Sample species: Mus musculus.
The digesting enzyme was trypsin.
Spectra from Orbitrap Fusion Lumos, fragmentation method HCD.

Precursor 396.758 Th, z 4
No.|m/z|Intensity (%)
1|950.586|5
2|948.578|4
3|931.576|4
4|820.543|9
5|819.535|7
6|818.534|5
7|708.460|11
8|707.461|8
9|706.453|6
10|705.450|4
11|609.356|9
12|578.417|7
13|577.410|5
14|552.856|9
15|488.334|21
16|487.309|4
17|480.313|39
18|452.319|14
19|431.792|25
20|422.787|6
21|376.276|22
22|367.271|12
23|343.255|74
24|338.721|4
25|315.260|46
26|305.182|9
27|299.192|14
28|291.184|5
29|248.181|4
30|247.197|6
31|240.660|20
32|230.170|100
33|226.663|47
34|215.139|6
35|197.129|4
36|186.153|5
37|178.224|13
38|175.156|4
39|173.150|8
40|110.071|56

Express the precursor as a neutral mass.
From (m/z − 1.00728) × 4 we get 1583.003 Da.

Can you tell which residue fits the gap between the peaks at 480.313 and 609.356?
The interval measures 129.043 and matches glutamate (E), residue mass 129.043.

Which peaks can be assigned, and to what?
[(376.28, "y1 +K(tmt)"), (431.79, "y3++ +K(tmt)E"), (488.33, "y4++ +L"), (552.86, "y5++ +E"), (480.31, "b2 +(tmt)-HL"), (240.66, "b2++"), (609.36, "b3 +E"), (305.18, "b3++"), (487.31, "y2-H2O"), (422.79, "y3-H2O++"), (452.32, "a2"), (110.07, "imm. H"), (230.17, "cleaved tag")]

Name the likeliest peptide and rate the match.
(tmt)-HLELK(tmt)EK(tmt)
P(correct): 90%
Also possible: (tmt)-LHELK(tmt)EK(tmt) (confidence 5%)
Two adjacent residues could be the other way round.

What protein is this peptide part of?
N-alpha-acetyltransferase 10 (Naa10, Q9QY36), residues 161 to 167.

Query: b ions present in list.
b2 and b3.

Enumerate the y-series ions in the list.
y1, y3, y4 and y5.

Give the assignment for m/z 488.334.
It is y4++ at m/z 488.334: the last 4 residues (LKEK), charge 2+.